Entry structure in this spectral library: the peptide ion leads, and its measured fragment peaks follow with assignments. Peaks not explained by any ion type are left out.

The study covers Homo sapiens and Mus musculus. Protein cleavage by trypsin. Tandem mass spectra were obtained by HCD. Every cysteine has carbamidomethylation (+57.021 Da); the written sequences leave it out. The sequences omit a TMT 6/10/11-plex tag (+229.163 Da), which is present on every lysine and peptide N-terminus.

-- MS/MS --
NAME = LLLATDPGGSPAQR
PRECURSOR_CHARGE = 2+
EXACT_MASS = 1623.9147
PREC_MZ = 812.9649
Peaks
[175.12,10] <y1>
[230.17,38] <tag ion>
[286.15,3] <y2-NH3>
[297.16,5] <int(PAQ)>
[299.13,3] <int(PGGS)>
[315.26,14] <a1>
[343.25,28] <b1>
[428.34,4] <a2>
[454.24,8] <y4-NH3>
[456.34,27] <b2>
[471.27,4] <y4>
[541.43,2] <a3>
[569.42,15] <b3>
[640.46,8] <b4>
[741.50,3] <b5>
[751.38,3] <y8-H2O>
[752.37,7] <y8-NH3>
[769.39,100] <y8>
[838.52,2] <b6-H2O>
[856.53,25] <b6>
[985.46,2] <y10>
[1056.51,4] <y11>
[1169.58,4] <y12>
[1282.67,4] <y13>
Reliability: very strong

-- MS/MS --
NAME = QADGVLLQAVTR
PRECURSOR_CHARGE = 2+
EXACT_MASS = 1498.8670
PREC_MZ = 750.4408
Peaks
[175.12,37] <y1>
[230.17,85] <tag ion>
[242.15,9] <int(LQ)>
[259.14,19] <y2-NH3>
[276.17,9] <y2>
[330.23,26] <a1>
[344.21,10] <y6^2>
[358.23,45] <b1>
[429.26,15] <b2>
[544.29,57] <b3>
[574.33,9] <y5>
[601.31,15] <b4>
[672.39,13] <a5>
[687.41,10] <y6>
[700.38,56] <b5>
[741.43,11] <p-H2O^2>
[741.93,17] <p-NH3^2>
[800.50,13] <y7>
[813.47,60] <b6>
[926.55,28] <b7>
[956.59,100] <y9>
[1054.61,19] <b8>
[1071.61,21] <y10>
[1125.64,14] <b9>
[1142.65,39] <y11>
Reliability: very strong